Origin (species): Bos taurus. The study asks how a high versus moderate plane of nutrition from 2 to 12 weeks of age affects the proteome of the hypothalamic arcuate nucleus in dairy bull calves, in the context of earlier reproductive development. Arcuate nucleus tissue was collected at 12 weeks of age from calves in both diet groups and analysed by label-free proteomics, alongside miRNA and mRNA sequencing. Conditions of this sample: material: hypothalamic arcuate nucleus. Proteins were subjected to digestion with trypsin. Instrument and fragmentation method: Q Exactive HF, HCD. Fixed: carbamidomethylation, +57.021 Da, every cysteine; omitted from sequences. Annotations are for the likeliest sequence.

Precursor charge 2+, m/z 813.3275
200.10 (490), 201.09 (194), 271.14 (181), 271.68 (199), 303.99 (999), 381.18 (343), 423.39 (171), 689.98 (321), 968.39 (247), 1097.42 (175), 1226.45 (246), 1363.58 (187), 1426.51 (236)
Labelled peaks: b2 at 200.10 | AE internal at 201.09 | b3 at 271.14 | y3 at 381.18 | y8 at 968.39 | y9 at 1097.42
Top candidate: AQAEEEDEDEVSM(+15.99)K - 0.90
PTMs: oxidation on M13
Formula: C63H100N16O32S
Error: -0.4 ppm
Intensity explained: 41%
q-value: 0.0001
Order taken from the database: A1-Q2, D7-V11, S12-K14